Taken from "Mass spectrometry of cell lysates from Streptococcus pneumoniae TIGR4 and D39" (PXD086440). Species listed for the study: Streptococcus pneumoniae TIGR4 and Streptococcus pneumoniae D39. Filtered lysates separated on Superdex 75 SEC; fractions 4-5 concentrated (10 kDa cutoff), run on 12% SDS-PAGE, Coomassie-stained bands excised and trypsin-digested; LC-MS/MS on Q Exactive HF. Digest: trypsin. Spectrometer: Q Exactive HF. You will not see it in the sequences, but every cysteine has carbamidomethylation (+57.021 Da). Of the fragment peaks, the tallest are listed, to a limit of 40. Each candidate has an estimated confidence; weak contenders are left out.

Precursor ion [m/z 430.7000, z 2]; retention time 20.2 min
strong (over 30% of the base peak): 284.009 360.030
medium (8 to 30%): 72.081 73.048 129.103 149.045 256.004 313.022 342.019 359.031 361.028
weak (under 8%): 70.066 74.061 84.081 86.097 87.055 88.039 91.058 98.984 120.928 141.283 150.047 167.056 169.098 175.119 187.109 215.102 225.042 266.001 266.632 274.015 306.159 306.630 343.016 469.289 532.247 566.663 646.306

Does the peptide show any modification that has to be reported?
No modification to report.

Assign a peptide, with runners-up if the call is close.
VDNPEMR (probable)

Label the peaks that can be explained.
175.119 is y1 +R, 306.159 is y2 +M, 532.247 is y4 +PE, 266.632 is y4++, 646.306 is y5 +N, 215.102 is b2 +VD, 187.109 is a2, 70.066 is imm P, 72.081 is imm V, 87.055 is imm N, 88.039 is imm D

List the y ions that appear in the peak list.
y1, y2, y4 and y5.